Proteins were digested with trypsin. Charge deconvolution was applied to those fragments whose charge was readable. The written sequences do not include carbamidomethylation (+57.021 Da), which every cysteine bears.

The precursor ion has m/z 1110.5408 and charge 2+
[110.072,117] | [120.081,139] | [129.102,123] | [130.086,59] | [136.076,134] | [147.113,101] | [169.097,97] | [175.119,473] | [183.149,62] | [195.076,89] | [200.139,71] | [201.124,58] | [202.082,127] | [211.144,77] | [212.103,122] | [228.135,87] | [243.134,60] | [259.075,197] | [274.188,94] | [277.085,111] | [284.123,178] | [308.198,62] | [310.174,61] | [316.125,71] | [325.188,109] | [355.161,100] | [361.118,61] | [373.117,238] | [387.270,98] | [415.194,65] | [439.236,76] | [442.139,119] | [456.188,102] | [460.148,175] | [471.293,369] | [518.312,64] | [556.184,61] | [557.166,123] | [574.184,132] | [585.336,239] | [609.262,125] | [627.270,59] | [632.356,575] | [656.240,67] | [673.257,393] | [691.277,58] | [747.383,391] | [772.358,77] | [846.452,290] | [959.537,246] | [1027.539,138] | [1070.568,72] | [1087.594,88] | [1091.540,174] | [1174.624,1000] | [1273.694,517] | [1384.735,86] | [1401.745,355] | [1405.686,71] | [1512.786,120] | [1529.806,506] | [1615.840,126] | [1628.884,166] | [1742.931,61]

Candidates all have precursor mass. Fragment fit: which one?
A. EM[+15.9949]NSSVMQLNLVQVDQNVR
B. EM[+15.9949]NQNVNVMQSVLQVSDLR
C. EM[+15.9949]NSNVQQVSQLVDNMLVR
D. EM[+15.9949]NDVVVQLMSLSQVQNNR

Option C: EM[+15.9949]NSNVQQVSQLVDNMLVR.

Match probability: 99%
Annotation:
mz,ion
175.119,y1
200.139,int(VQ-28)
202.082,int(NS)
228.135,int(VQ)
259.075,b2-18
274.188,y2
277.085,b2
316.125,int(NSN)
361.118,int(DNM)
373.117,b3-18
387.270,y3
415.194,int(NSNV)
460.148,b4-18
518.312,y4
627.270,b6-64
632.356,y5
673.257,b6-18
691.277,b6
747.383,y6
846.452,y7
959.537,y8
1070.568,y9-17
1087.594,y9
1174.624,y10
1273.694,y11
1384.735,y12-17
1401.745,y12
1512.786,y13-17
1529.806,y13
1628.884,y14
1742.931,y15